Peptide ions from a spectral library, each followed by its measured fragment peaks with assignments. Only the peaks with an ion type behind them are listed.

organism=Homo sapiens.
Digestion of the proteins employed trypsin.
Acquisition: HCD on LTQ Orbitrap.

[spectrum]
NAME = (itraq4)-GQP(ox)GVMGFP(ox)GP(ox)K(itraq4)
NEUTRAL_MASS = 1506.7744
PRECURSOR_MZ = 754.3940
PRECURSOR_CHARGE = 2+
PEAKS
574.331	100 [y4]
556.320	35 [y4-H2O]
500.258	22 [b4]
599.323	22 [b5]
330.189	21 [b2]
404.261	20 [y2]
461.284	18 [y3]
171.076	18 [internal-P(ox)G]
202.130	15 [b1]
571.330	15 [a5]
386.251	13 [y2-H2O]
291.214	12 [y1]
302.194	12 [a2]
143.081	11 [internal-P(ox)G-CO]
145.109	11 [whole tag]
174.135	11 [a1]
778.421	9 [y6]
787.389	8 [b7]
730.366	7 [b6]
745.884	7 [precursor-NH3²⁺]
745.387	6 [precursor-H2O²⁺]
443.275	6 [y3-H2O]
120.080	6 [Imm-F]
721.398	5 [y5]
909.459	5 [y7]
443.237	5 [b3]
605.275	3 [internal-P(ox)GVMGF]
270.144	3 [internal-P(ox)GV]
242.113	2 [internal-QP(ox)]
284.123	2 [internal-P(ox)GP(ox)]
934.454	2 [b8]
458.206	2 [internal-P(ox)GVMG]
1178.605	2 [y10]
Probability correct: 0.90

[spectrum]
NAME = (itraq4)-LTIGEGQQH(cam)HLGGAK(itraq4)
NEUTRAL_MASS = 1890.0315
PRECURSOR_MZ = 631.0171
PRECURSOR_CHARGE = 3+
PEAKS
476.294	100 [y4]
589.378	59 [y5]
726.437	38 [y6]
710.364	36 [y12²⁺]
291.214	34 [y1]
145.109	26 [whole tag]
617.331	20 [y10²⁺]
110.071	18 [Imm-H]
625.015	18 [precursor-H2O³⁺]
419.273	17 [y3]
460.763	15 [y7²⁺]
767.403	14 [y13²⁺+i]
766.905	13 [y13²⁺]
817.431	12 [y14²⁺]
658.390	12 [b5]
651.838	10 [b10²⁺]
362.251	7 [y2]
701.854	7 [y12-NH3²⁺]
341.229	7 [b2-H2O]
583.308	6 [b9²⁺]
444.330	6 [a3]
516.281	6 [y8-NH3²⁺]
472.323	6 [b3]
454.313	6 [b3-H2O]
359.240	6 [b2]
258.193	5 [b1]
708.377	5 [b11²⁺]
971.524	5 [b8]
529.347	5 [b4]
332.146	4 [internal-H(cam)H]
230.197	4 [a1]
715.410	3 [b6]
251.150	3 [internal-HL]
459.268	3 [y4-NH3]
843.471	3 [b7]
129.065	3 [internal-GA]
681.850	3 [y11²⁺]
758.396	2 [y13-NH3²⁺]
458.284	2 [y4-H2O]
699.374	2 [b11-H2O²⁺]
Probability correct: 0.90

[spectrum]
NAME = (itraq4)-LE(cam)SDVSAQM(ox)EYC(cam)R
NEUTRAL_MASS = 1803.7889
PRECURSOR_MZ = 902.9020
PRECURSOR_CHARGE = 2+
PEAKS
646.315	100 [b4]
145.109	40 [whole tag]
498.212	31 [y3]
745.383	29 [b5]
513.277	22 [b3-H2O]
444.256	22 [b2]
175.118	12 [y1]
870.902	12 [precursor-CH4SO²⁺]
627.255	12 [y4]
503.293	11 [a3]
136.075	10 [Imm-Y]
335.149	9 [y2]
710.292	8 [y5-CH4SO]
531.289	7 [b3]
628.307	7 [b4-H2O]
112.087	6 [Imm-R-NH3]
258.193	6 [b1]
481.186	5 [y3-NH3]
832.413	5 [b6]
158.092	5 [y1-NH3]
318.122	5 [y2-NH3]
Probability correct: 0.90

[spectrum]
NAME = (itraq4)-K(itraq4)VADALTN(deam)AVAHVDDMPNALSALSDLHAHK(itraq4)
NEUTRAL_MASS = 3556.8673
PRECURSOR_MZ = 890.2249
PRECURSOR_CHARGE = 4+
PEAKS
291.215	100 [y1]
428.273	98 [y2]
499.310	64 [y3]
110.071	55 [Imm-H]
351.723	53 [b4²⁺]
702.438	47 [b4]
636.370	30 [y4]
212.103	27 [internal-PN]
145.109	25 [whole tag]
209.103	22 [internal-AH]
410.263	21 [y2-H2O]
387.242	19 [b5²⁺]
740.921	16 [b12²⁺]
773.477	15 [b5]
283.140	14 [internal-PNA]
443.784	12 [b6²⁺]
749.454	12 [y5]
251.150	11 [internal-LH]
417.306	10 [b1]
604.326	10 [b15³⁺+i]
467.188	10 [internal-HVDD]
809.946	10 [y14²⁺+i]
485.301	9 [b7-H2O²⁺]
611.835	9 [y10²⁺]
476.259	9 [y7²⁺]
809.444	8 [y14²⁺]
516.374	8 [b2]
294.209	7 [b3²⁺]
552.322	7 [b8²⁺+i]
551.821	7 [b8²⁺]
951.507	7 [y7]
739.040	7 [y19³⁺]
718.036	7 [b18³⁺]
886.557	6 [b6]
587.410	6 [b3]
672.894	6 [b11²⁺+i]
587.843	6 [b9²⁺+i]
308.171	6 [internal-VAH]
181.108	6 [internal-AH-CO]
672.394	6 [b11²⁺]
603.992	5 [b15³⁺]
587.340	5 [b9²⁺]
488.381	5 [a2]
703.900	5 [y12²⁺]
375.229	5 [y5²⁺]
790.452	4 [b13²⁺]
Probability correct: 0.95